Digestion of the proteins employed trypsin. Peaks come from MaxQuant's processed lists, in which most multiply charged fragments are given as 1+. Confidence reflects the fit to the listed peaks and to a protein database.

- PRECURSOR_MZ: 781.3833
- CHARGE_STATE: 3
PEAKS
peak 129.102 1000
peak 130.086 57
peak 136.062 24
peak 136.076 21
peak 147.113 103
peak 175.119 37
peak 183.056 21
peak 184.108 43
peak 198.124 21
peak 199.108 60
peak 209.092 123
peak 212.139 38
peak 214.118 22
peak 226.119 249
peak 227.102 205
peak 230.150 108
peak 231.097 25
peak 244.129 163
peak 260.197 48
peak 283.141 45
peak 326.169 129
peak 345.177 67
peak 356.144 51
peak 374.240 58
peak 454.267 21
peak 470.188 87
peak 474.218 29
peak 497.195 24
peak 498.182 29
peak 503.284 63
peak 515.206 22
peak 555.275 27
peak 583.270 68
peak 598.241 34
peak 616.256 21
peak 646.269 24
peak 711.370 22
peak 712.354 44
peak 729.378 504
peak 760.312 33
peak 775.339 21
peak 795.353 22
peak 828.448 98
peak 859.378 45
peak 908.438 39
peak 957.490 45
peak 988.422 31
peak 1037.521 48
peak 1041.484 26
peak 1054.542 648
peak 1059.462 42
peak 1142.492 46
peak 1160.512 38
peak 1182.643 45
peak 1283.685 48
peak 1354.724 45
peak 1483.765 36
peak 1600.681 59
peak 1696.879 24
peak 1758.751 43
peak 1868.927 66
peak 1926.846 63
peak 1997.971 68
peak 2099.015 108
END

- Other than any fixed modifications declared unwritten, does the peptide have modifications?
  No modifications to list.

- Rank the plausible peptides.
  1. DKTEGDNVEATKPEVPEENLK | 99%

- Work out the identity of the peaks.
  129.102: y1-H2O, 1054.542: y9, 729.378: y6, 226.119: b2-H2O, 227.102: b2-NH3, 244.129: b2, 326.169: int PEV, 230.150: int KT, 2099.015: y19, 147.113: y1, 828.448: y7, 470.188: int PEEN, 583.270: int PEENL, 1997.971: y18, 345.177: b3, 1868.927: y17, 503.284: y4, 374.240: y3, 130.086: y1-NH3, 356.144: int PEE, 1283.685: y11, 260.197: y2, 1037.521: y9-NH3, 1142.492: b11-H2O, 957.490: y8, 1182.643: y10, 1354.724: y12, 859.378: b8, 712.354: y6-NH3, 1059.462: b10, 1160.512: b11, 212.139: int KT-H2O, 1483.765: y13, 760.312: b7, 988.422: b9, 474.218: b4, 231.097: int TE, 1696.879: y15, 646.269: b6, 711.370: y6-H2O, 214.118: int NV, 454.267: int KPEV

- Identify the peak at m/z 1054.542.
  The signal at m/z 1054.542 is annotated y9: the last 9 residues (PEVPEENLK), charge 1+.

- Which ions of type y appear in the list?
  y1, y2, y3, y4, y6, y7, y8, y9, y10, y11, y12, y13, y15, y17, y18 and y19.

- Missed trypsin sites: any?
  After K2; 1 in total.

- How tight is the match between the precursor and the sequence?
  The theoretical value, m/z 781.3834, yields a relative error of -0.2 ppm.